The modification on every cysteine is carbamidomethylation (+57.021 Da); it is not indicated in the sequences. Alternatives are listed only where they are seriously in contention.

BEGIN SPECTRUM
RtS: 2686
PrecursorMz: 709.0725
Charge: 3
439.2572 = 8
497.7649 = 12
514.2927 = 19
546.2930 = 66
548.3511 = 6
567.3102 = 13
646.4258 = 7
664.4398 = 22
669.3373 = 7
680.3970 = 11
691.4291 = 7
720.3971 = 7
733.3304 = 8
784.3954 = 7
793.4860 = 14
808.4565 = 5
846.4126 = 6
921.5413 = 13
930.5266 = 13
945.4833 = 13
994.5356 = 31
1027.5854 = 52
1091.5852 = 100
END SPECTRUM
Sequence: QILPLVEQLPPLYM[+15.9949]DLVK
Estimated probability: 0.90
PTMs: oxidation on M14; Molecular formula: C100H165N21O27S; Mass error: +2.5 ppm; Explained intensity: 87%; Cleavages seen: 6 of 17; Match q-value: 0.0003; Observed mass: 2124.196 Da
What each peak is: 784.3954 [y6]; 994.5356 [y8]; 497.7649 [y8++]; 1091.5852 [y9]; 546.2930 [y9++]; 664.4398 [b6]; 793.4860 [b7]; 921.5413 [b8]; 720.3971 [y6-CH4SO]; 930.5266 [y8-CH4SO]; 1027.5854 [y9-CH4SO]; 514.2927 [y9-CH4SO++]; 548.3511 [b5-NH3]; 646.4258 [b6-H2O]; 439.2572 [internal PLVE]; 680.3970 [internal PLVEQL]

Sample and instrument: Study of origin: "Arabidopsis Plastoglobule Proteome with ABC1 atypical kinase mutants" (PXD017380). Biological source: Arabidopsis thaliana. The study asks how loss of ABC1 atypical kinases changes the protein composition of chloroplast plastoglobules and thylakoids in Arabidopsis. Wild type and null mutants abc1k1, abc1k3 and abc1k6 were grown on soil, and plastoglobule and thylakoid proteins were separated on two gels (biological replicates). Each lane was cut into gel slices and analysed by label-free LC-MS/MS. The digesting enzyme was trypsin. The mass spectrometer used for acquisition was Q Exactive.